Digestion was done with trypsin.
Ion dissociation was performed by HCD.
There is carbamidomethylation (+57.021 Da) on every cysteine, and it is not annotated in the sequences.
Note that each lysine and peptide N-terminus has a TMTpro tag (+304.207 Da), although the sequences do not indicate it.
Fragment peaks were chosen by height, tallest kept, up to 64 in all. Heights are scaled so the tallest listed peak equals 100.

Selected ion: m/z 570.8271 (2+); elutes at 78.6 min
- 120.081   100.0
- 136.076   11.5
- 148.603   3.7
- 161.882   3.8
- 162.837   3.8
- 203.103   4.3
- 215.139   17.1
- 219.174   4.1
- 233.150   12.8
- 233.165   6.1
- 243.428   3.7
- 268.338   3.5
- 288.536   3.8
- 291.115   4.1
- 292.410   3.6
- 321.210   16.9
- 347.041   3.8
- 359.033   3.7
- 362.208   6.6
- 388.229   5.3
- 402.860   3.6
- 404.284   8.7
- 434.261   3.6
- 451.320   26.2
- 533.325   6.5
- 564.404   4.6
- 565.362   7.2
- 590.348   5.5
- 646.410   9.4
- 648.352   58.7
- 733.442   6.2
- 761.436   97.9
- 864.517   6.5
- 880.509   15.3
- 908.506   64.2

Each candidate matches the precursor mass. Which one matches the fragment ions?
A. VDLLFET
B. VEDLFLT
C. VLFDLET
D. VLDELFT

Option: B; peptide: VEDLFLT. Matched fragment ions of the b and y series: 1 for A, 6 for B, 1 for C and 2 for D.

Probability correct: 95%
Fragment ions:
mz,ion
120.081,imm(F)
215.139,y2-H2O+
233.150,y2+
362.208,y3-H2O+
404.284,b1+
533.325,b2+
648.352,b3+
733.442,a4+
761.436,b4+
880.509,a5+
908.506,b5+